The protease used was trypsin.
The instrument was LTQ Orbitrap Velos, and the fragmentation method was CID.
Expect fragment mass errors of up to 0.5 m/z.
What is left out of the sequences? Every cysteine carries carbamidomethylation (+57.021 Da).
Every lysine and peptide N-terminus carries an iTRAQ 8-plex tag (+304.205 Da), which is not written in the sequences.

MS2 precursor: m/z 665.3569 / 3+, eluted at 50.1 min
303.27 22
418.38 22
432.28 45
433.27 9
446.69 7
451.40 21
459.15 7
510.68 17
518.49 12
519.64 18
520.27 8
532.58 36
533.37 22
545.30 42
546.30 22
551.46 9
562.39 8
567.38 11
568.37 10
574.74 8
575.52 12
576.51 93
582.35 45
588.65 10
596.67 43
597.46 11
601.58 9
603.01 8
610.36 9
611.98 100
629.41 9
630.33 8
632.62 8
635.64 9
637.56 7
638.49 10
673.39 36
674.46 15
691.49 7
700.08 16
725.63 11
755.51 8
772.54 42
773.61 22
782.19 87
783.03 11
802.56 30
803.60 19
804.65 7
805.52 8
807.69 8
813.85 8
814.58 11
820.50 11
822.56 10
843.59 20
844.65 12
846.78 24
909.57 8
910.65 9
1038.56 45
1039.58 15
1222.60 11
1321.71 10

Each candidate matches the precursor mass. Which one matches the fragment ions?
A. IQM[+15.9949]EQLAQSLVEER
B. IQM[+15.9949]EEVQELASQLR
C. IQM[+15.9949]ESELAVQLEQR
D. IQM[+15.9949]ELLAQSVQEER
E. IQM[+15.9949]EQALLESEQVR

Best fit: C

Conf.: very high
Fragment ions: y2 at 303.27; y3 at 432.28; y4 at 545.30; y5 at 673.39; y6 at 772.54; y7 at 843.59; b1 at 418.38; b4 at 822.56; b5 at 909.57; b6 at 1038.56; b7^2 at 576.51; b8 at 1222.60; b8^2 at 611.98; b9 at 1321.71; b10^2 at 725.63; b11^2 at 782.19; b12^2 at 846.78; b13^2 at 910.65; y6-NH3 at 755.51; b4-NH3 at 805.52; b7-H2O^2 at 567.38; b8-H2O^2 at 603.01; a2 at 518.49; y3 13C at 433.27; y5 13C at 674.46; y6 13C at 773.61; y7 13C at 844.65; b6 13C at 1039.58